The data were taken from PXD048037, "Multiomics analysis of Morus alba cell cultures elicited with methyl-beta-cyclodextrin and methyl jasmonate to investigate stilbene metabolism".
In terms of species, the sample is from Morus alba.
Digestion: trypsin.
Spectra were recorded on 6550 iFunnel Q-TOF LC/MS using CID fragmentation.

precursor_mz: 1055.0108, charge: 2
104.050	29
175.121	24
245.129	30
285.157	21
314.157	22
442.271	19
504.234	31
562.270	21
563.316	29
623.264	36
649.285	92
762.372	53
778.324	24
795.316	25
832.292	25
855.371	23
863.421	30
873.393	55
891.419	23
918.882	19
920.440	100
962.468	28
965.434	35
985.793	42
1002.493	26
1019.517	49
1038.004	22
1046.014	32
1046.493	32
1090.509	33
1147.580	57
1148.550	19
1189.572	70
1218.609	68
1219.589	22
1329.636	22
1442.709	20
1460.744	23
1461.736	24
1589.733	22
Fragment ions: 175.121 y(1)+ +R | 762.372 y(7)+ | 863.421 y(8)+ +T | 920.440 y(9)+ +G | 1019.517 y(10)+ +V | 1147.580 y(11)+ +Q | 1218.609 y(12)+ +A | 245.129 b(2)+ +MI | 649.285 b(6)+ | 778.324 b(7)+ +E | 891.419 b(8)+ +I | 962.468 b(9)+ +A | 1090.509 b(10)+ +Q | 1189.572 b(11)+ +V | 1460.744 b(14)+ +GTI | 1002.493 y(10)-NH3+ | 314.157 b(3)-H2O+ | 873.393 b(8)-H2O+ | 1329.636 b(13)-H2O+ | 1442.709 b(14)-H2O+ | 1046.014 prec-H2O++ | 1046.493 prec-NH3++ | 285.157 internal QVG | 104.050 imm(M) | 1461.736 b(14)+ iso1
Best candidate: MISTSEEIAQVGTISSNGER
Estimated confidence: high
Formula: C85H145N25O35S
Mass error: +0.7 ppm
Matched intensity: 72%
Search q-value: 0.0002
Stretches of unproven order: M1-I2, S3-E6, S15-E19